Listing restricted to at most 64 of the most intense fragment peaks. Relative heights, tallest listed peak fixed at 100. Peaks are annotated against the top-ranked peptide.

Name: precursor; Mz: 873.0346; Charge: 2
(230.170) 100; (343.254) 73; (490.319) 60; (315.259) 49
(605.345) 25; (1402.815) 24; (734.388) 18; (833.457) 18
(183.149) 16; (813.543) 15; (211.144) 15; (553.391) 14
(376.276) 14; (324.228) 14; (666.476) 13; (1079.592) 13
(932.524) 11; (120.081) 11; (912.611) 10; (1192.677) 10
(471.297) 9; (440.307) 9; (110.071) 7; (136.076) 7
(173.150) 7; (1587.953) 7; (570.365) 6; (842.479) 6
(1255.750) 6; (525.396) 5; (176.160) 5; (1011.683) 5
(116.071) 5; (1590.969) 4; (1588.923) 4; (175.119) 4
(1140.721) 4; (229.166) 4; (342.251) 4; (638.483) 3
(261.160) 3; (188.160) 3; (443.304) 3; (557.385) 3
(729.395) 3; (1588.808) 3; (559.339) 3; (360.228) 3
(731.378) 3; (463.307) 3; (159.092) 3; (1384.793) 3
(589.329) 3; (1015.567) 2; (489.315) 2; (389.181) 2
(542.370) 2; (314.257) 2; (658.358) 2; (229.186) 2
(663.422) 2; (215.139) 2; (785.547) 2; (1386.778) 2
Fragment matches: whole tag (230.170) | b1 (343.254) | y2 (490.319) | a1 (315.259) | y3 (605.345) | y10 (1402.815) | y4 (734.388) | y5 (833.457) | PI-28 internal (183.149) | b5 (813.543) | PI internal (211.144) | b3 (553.391) | y1 (376.276) | PIL internal (324.228) | b4 (666.476) | y7 (1079.592) | y6 (932.524) | imm(F) (120.081) | b6 (912.611) | y8 (1192.677) | PILF internal (471.297) | b2 (440.307) | PILFV internal (570.365) | b9 (1255.750) | a3 (525.396) | b7 (1011.683) | b8 (1140.721) | a4 (638.483) | LF internal (261.160) | LFV internal (360.228) | y10-18 (1384.793) | a5 (785.547)
Proposed peptide: (tmt)-LPILFVVEN(deam)NK(tmt)
Posterior probability: 99%
Alternative assignments: none
Mods: a TMT 6/10/11-plex tag on the N-terminus, deamidation on N9 and a TMT 6/10/11-plex tag on K11
Matched intensity: 83%
Bonds covered: 10 of 10
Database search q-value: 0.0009
Taxon: Synechococcus elongatus
Observed mass: 1744.055 Da

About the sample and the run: The sample analysed here came from Synechococcus elongatus PCC 7942 = FACHB-805. Digest: trypsin. Instrument and fragmentation method: Orbitrap Fusion Lumos, HCD.